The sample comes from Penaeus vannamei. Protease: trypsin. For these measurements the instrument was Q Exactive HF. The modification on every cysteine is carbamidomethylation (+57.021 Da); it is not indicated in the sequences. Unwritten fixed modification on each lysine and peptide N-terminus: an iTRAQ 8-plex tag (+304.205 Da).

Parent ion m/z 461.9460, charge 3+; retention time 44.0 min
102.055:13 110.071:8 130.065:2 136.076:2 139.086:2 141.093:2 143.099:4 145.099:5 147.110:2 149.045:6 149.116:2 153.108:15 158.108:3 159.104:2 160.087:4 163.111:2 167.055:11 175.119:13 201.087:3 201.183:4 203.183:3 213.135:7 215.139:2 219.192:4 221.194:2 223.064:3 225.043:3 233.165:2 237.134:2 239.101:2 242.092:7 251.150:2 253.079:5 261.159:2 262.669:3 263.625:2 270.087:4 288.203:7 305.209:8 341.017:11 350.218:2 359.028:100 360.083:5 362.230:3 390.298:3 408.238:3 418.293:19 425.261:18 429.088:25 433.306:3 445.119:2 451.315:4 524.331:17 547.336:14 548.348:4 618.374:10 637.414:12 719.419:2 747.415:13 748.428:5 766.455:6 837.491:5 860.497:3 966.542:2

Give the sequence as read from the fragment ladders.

The precursor has m/z 461.9460 and charge 3+, which gives a neutral mass of 1382.816 Da.

y ladder (C-terminus first), start = water + proton (19.018):
y1 175.119: +156.101 = R
y2 288.203: +113.084 = L/I
y3 425.261: +137.058 = H
y4 524.331: +99.070 = V
y5 637.414: +113.083 = L/I
y6 766.455: +129.041 = E
y7 837.491: +71.036 = A
y8 966.542: +129.051 = E
From: last y ion; to: whole peptide (MH+); difference: 417.28 = L/I with the terminal +304.21

The b series is read from the N-terminus and starts from a proton (1.007):
b1 418.293: +417.286 = L/I with the terminal +304.21
b2 547.336: +129.043 = E
b3 618.374: +71.038 = A
b4 747.415: +129.041 = E
b5 860.497: +113.082 = L/I

LEAELVHLR is the matched peptide, and its calculated mass is 1382.819 Da. The steps do not tell L from I, so the letters chosen there are not shown by the ladders.

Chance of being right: 99%
Labelled peaks:
  175.119 y1
  288.203 y2
  425.261 y3
  213.135 y3^2
  524.331 y4
  262.669 y4^2
  637.414 y5
  766.455 y6
  837.491 y7
  966.542 y8
  418.293 b1
  547.336 b2
  618.374 b3
  747.415 b4
  860.497 b5
  408.238 y3-NH3
  390.298 a1
  719.419 a4
  350.218 int. LVH
  102.055 immonium E
  110.071 immonium H